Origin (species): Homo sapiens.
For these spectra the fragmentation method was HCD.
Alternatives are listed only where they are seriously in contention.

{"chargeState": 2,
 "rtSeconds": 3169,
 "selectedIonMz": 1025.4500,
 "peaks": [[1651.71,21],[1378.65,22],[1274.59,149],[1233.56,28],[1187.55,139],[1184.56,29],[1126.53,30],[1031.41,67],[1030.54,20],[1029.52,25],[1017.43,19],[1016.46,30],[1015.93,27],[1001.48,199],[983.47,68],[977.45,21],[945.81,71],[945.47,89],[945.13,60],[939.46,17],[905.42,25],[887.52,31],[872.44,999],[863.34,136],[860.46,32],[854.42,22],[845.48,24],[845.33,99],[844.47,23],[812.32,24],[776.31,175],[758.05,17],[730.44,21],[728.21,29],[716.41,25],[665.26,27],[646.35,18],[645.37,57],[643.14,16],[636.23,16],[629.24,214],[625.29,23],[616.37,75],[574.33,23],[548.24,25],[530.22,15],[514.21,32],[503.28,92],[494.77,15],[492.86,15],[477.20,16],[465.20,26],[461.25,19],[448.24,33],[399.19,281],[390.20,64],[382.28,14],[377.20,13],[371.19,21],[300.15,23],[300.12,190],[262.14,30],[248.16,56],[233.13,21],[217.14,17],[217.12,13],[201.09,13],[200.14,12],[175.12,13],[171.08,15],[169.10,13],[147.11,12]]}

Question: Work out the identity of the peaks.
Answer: 147.11 (y1), 171.08 (b2), 201.09 (int AE), 248.16 (y2), 300.12 (b3), 371.19 (a4), 377.20 (y3), 399.19 (b4), 448.24 (y4), 477.20 (int VDDF), 514.21 (b5), 625.29 (int PPTEAE), 629.24 (b6), 776.31 (b7), 845.33 (b8-H2O), 854.42 (y8-H2O), 863.34 (b8), 872.44 (y8), 983.47 (y9-H2O), 1001.48 (y9), 1016.46 (parent-H2O++), 1031.41 (b9-H2O), 1187.55 (y10), 1274.59 (y11), 1651.71 (y14)

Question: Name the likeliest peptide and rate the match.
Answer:
  (+42.01)-GAEVDDFSWEPPTEAETK (99%)

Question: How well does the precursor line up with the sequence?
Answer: With a calculated m/z of 1025.4498, the error comes to +0.2 ppm.

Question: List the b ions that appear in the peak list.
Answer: b2, b3, b4, b5, b6, b7 and b8.

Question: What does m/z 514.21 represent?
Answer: Identity of m/z 514.21: b5 - the first 5 residues (GAEVD), charge 1+.

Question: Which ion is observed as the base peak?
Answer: m/z 872.44 corresponds to y8, i.e. the last 8 residues (PPTEAETK), charge 1+.